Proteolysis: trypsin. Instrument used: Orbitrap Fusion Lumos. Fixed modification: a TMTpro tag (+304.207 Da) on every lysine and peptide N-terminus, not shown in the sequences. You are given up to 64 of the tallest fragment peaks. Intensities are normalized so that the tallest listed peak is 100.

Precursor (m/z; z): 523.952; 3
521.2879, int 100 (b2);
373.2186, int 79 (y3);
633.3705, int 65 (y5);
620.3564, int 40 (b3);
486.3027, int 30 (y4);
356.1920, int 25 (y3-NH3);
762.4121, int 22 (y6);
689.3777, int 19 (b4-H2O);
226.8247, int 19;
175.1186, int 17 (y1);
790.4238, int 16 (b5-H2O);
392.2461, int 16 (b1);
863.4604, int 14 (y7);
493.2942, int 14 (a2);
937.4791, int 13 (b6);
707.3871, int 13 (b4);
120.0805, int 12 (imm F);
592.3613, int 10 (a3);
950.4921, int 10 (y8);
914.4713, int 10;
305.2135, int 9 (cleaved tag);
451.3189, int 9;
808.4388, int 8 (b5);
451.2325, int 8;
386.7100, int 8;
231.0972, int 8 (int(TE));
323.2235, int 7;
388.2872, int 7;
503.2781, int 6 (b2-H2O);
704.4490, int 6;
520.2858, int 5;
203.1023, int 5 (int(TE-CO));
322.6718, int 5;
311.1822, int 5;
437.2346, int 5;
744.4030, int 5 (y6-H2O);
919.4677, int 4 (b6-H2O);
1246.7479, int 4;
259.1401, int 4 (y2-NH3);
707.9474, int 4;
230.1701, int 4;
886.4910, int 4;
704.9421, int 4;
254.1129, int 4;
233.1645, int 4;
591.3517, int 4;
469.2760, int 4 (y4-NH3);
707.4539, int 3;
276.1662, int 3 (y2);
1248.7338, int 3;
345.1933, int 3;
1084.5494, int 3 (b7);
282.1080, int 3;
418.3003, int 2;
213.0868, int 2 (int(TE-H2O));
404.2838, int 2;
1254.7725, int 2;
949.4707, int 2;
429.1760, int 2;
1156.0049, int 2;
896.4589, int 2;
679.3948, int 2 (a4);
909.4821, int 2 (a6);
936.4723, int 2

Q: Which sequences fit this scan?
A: SQ[Deamidated]VSTEFIPTR
Reliability: confident

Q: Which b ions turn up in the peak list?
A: b1, b2, b3, b4, b5, b6 and b7.